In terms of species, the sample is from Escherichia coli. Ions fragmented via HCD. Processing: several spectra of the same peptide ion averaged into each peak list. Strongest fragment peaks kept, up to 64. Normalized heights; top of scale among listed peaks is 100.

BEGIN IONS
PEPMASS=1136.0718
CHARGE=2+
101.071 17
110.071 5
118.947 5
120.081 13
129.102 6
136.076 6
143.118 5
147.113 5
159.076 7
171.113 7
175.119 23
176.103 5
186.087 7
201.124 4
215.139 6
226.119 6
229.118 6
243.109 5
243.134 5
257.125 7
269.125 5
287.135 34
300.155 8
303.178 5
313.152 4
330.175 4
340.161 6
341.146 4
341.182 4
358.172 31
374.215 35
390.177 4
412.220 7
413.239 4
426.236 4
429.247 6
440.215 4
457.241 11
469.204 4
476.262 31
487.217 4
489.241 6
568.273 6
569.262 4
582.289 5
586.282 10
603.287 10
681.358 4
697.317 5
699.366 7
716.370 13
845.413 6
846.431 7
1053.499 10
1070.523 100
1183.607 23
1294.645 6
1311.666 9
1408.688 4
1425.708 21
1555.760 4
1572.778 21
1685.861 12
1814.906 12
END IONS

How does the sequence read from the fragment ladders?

The precursor sits at m/z 1136.0718 with charge 2+, so the neutral mass is 2270.129 Da.

y fragments, read from the C-terminus, starting with one water and one proton (19.018):
y1 175.119: +156.101 = R
y2 303.178: +128.059 = Q
y3 374.215: +71.037 = A
y4 489.241: +115.026 = D
y5 603.287: +114.046 = N
y6 716.370: +113.083 = L/I
y7 845.413: +129.043 = E
y9 1070.523: +225.110 = perhaps P + Q (order unknown)
y10 1183.607: +113.084 = L/I
y11 1311.666: +128.059 = Q
y12 1425.708: +114.042 = N
y13 1572.778: +147.070 = F
y14 1685.861: +113.083 = L/I
y15 1814.906: +129.045 = E
Between the last y ion and the whole peptide (MH+): 456.23 = an unassigned stretch

b series, N-terminal residue first, counted from a proton (1.007):
b2 159.076: +158.069 = perhaps A + S, or G + T (order unknown)
b3 287.135: +128.059 = Q
b4 358.172: +71.037 = A
b5 457.241: +99.069 = V
b6 586.282: +129.041 = E
b7 699.366: +113.084 = L/I
b8 846.431: +147.065 = F

What the steps support is <gap 158.069>QAVELFNQL<gap 225.110>ELNDAQR; they leave the rest open. L is written for L/I.

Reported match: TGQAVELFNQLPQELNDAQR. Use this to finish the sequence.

Gap 158.069 -> TG (158.069)
Gap 225.110 -> PQ (225.111)
Its calculated mass is 2270.129 Da, and the precursor gives 2270.129.

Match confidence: near certain
Matched peaks:
  175.119 y(1) +R
  303.178 y(2) +Q
  374.215 y(3) +A
  489.241 y(4) +D
  603.287 y(5) +N
  716.370 y(6) +L
  845.413 y(7) +E
  1070.523 y(9) +PQ
  1183.607 y(10) +L
  1311.666 y(11) +Q
  1425.708 y(12) +N
  1572.778 y(13) +F
  1685.861 y(14) +L
  1814.906 y(15) +E
  159.076 b(2) +TG
  287.135 b(3) +Q
  358.172 b(4) +A
  457.241 b(5) +V
  586.282 b(6) +E
  699.366 b(7) +L
  846.431 b(8) +F
  1053.499 y(9)-NH3
  1294.645 y(11)-NH3
  269.125 b(3)-H2O
  340.161 b(4)-H2O
  341.146 b(4)-NH3
  440.215 b(5)-NH3
  568.273 b(6)-H2O
  569.262 b(6)-NH3
  681.358 b(7)-H2O
  330.175 a(4)
  429.247 a(5)
  143.118 AV-CO internal
  171.113 AV internal
  186.087 GQ internal
  201.124 VE-CO internal
  215.139 EL-CO internal
  226.119 PQ internal
  229.118 VE internal
  243.109 NQ internal
  243.134 EL internal
  257.125 GQA internal
  300.155 AVE internal
  390.177 FNQ internal
  413.239 AVEL internal
  582.289 PQELN internal
  697.317 PQELND internal
  101.071 Imm-Q
  120.081 Imm-F